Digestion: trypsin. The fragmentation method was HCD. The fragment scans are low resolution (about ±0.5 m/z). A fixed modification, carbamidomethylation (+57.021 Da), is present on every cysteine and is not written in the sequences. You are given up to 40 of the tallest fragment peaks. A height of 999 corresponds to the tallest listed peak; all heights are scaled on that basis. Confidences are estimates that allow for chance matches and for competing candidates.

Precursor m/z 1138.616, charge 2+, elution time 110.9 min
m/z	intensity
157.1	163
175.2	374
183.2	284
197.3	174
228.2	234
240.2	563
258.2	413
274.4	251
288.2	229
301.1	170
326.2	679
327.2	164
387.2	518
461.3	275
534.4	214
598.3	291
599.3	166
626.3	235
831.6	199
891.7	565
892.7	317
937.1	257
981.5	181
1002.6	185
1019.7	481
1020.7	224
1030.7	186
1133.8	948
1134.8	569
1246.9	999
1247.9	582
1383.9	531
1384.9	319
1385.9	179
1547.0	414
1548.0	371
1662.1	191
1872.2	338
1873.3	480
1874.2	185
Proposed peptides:
- [Carbamyl]-LTFPLDYHLNQPFIFVLR [0.65]
Measured neutral mass: 2275.217 Da
Annotated peaks: b1 = 157.1, y1 = 175.2, b2-H2O = 240.2, b2 = 258.2, y2 = 288.2, y3 = 387.2, y4 = 534.4, y13++ = 831.6, y7 = 891.7, y7 isotope = 892.7, a8 = 1002.6, y8 = 1019.7, y8 isotope = 1020.7, b8 = 1030.7, y9 = 1133.8, y9 isotope = 1134.8, y10 = 1246.9, y10 isotope = 1247.9, y11 = 1383.9, y11 isotope = 1384.9, y12 = 1547.0, y12 isotope = 1548.0, y13 = 1662.1, y15 = 1872.2